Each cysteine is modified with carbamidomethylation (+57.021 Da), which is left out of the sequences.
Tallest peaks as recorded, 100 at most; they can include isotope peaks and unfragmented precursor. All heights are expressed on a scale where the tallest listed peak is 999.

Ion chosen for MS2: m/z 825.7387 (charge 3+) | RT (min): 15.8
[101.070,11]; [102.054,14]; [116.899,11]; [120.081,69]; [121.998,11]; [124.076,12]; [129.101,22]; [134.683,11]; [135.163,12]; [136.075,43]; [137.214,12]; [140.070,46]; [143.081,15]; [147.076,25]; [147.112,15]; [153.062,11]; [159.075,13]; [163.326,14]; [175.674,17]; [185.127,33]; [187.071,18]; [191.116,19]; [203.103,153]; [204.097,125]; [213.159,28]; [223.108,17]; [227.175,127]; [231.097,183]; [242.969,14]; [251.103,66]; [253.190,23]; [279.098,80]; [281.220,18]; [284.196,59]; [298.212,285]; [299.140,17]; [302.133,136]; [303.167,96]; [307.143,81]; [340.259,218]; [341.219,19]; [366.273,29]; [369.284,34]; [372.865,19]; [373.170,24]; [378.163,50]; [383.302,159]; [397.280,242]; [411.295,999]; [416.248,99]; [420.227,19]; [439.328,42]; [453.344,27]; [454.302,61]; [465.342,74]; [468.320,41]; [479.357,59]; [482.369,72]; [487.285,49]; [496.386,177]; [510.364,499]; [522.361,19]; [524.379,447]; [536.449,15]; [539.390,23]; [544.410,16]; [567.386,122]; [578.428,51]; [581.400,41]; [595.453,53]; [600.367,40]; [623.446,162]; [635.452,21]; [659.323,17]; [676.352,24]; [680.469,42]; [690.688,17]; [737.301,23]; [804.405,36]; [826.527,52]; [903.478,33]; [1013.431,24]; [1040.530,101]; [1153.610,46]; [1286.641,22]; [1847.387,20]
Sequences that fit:
  TEAAFSYYEFLLHVQQQICK (99%)
Chemical formula: C114H167N27O33S
Calculated monoisotopic mass: 2474.1940 Da
Explained intensity: 16%
Bonds covered: 11 of 19
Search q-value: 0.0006
Neutral mass: 2474.194 Da
Assigned peaks:
mz,ion
231.097,b2
203.103,a2
302.133,b3
1040.530,y8
307.143,y2
120.081,imm(F)
1153.610,y9
136.075,imm(Y)
804.405,y6
903.478,y7
373.170,b4
676.352,y5
129.101,y1-H2O
420.227,y3
659.323,y5-NH3
147.112,y1
102.054,imm(E)
101.070,imm(Q)

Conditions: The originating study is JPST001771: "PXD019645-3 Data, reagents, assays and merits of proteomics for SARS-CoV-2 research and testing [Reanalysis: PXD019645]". Conditions of this sample: material: cells. The digest was prepared with trypsin. The instrument was Orbitrap Fusion Lumos.